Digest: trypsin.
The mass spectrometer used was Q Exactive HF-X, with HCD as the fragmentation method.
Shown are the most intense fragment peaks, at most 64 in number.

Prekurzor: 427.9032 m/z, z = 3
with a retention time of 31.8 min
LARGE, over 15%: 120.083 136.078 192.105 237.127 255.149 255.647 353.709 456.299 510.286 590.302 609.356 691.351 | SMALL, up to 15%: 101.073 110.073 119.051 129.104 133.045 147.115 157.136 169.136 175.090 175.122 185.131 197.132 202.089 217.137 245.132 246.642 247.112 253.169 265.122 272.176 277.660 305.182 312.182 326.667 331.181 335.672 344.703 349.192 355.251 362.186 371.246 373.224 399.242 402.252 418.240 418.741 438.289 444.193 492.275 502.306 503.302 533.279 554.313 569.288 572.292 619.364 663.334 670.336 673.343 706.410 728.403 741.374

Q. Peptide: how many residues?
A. It has 11 residues.

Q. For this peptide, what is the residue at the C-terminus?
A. Arginine (R).

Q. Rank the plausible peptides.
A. RVVTYC(+57.02)TGGIR - very strong

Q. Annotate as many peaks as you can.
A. 136.08 = Y immonium, 120.08 = b2-NH3++, 456.30 = b4, 175.12 = y1, 503.30 = y5, 402.25 = y4, 619.36 = b5, 133.05 = C(cam) immonium, 438.29 = b4-H2O, 663.33 = y6, 355.25 = b3

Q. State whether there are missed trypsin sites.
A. Missed after R1; count 1.